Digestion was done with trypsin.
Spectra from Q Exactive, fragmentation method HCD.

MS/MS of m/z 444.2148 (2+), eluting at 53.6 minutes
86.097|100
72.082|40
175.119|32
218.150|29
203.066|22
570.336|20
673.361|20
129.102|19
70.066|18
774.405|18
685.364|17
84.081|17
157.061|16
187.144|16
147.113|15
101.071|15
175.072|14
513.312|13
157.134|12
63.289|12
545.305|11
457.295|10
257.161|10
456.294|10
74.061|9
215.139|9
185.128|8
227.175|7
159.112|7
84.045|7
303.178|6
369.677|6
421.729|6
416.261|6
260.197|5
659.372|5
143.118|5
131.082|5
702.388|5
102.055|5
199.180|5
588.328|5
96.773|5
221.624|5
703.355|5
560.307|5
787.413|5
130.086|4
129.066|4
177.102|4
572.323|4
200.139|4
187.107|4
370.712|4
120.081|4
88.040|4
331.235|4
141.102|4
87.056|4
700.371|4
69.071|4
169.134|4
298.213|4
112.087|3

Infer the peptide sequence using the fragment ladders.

Precursor: m/z 444.2148; charge: 2+; neutral mass: 886.415 Da.

y fragments, read from the C-terminus, starting with one water and one proton (19.018):
y1 175.119: +156.101 = R
y2 303.178: +128.059 = Q
y3 416.261: +113.083 = L/I
y4 513.312: +97.051 = P
y5 570.336: +57.024 = G
y6 685.364: +115.028 = D
The whole peptide (MH+) lies 202.06 above the last y ion, matching possibly A + M, or D + S

Sequence with mass gaps: <202.06>DGPLQR. Any L could be I.

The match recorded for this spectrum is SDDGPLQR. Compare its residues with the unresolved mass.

202.06: SD, 202.059 by calculation
Total: 886.414 Da calculated, 886.415 Da from the precursor.

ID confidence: 99%
Peak annotations: 175.119 y1, 303.178 y2, 416.261 y3, 513.312 y4, 257.161 y4^2, 570.336 y5, 685.364 y6, 203.066 b2, 175.072 a2, 70.066 immonium P, 84.045 immonium Q-NH3, 86.097 immonium L/I, 88.040 immonium D, 101.071 immonium Q, 112.087 immonium R-NH3